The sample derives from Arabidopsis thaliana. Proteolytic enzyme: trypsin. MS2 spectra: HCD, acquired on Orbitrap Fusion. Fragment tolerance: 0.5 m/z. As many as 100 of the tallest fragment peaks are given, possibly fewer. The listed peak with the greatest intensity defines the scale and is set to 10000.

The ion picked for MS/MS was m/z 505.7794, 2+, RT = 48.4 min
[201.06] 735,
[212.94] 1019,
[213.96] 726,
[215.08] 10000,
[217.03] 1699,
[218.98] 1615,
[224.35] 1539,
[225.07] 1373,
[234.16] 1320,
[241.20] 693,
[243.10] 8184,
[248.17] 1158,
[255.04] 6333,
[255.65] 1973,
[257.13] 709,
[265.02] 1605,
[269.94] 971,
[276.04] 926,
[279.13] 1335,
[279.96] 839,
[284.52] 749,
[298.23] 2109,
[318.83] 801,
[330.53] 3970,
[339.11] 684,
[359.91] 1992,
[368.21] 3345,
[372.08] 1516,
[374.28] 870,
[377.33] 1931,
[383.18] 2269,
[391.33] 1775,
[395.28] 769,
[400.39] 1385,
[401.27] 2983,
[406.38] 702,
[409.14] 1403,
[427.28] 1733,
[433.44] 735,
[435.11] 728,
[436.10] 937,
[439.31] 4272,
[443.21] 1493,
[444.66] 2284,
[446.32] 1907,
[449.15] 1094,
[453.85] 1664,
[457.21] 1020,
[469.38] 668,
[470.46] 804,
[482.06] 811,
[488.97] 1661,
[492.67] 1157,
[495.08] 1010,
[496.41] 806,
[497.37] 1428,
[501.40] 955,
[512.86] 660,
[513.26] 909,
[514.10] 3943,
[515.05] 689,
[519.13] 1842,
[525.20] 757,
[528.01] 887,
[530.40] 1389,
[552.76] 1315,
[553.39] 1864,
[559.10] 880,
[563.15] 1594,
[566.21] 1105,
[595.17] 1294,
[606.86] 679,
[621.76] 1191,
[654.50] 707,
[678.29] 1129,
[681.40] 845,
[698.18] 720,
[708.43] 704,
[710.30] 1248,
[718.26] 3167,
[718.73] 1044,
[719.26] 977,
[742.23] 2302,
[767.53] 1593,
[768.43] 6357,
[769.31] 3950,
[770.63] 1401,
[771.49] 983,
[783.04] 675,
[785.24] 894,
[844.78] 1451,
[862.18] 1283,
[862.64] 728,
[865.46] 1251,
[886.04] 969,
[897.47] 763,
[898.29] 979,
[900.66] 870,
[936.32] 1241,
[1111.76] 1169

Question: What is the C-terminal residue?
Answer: H, that is, histidine.

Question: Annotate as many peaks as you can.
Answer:
m/z 215.08: a2
m/z 243.10: b2
m/z 768.43: y7
m/z 255.04: y2
m/z 439.31: y4
m/z 769.31: y7 iso1
m/z 368.21: y3
m/z 225.07: b2-H2O
m/z 681.40: y6
m/z 897.47: y8

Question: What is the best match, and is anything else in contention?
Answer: LESELAIVH
Probability correct: 99%
Competing matches: none found

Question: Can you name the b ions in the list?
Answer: b2.

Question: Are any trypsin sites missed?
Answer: Zero.

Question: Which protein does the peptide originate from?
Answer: MAR-binding filament-like protein 1 (MFP1, Q9LW85), residues 474 to 482 (other genes whose proteins hold it: 3).

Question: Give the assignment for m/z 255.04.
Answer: Assignment for m/z 255.04: y2, i.e. the last 2 residues (VH), charge 1+.